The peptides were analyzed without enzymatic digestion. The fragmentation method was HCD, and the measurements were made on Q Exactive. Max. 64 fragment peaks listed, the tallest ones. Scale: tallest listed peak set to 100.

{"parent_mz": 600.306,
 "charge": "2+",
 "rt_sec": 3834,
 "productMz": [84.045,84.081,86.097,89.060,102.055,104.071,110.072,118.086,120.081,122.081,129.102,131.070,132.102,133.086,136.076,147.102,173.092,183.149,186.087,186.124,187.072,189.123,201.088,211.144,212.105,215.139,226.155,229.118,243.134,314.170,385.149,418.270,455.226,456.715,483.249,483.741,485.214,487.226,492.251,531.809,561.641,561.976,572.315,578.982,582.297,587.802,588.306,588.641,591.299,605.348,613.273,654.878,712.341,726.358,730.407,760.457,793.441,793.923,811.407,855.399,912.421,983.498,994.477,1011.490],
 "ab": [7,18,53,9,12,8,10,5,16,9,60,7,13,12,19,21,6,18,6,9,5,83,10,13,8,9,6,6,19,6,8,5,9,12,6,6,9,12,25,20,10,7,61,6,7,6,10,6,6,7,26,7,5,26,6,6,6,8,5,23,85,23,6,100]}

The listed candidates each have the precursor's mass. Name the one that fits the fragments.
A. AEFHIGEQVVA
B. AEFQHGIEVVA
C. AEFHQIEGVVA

AEFHQIEGVVA, choice C.

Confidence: 0.99
Annotated peaks: b9 = 1011.49 | b8 = 912.42 | y2 = 189.12 | immonium L/I = 86.10 | b6 = 726.36 | b5 = 613.27 | a9 = 983.50 | b7 = 855.40 | int. IE = 243.13 | immonium F = 120.08 | b8++ = 456.72 | immonium E = 102.06 | immonium H = 110.07 | b2 = 201.09 | b4 = 485.21 | int. IE-CO = 215.14 | immonium E-H2O = 84.05 | a2 = 173.09 | precursor-H2O++ = 591.30 | int. EG = 187.07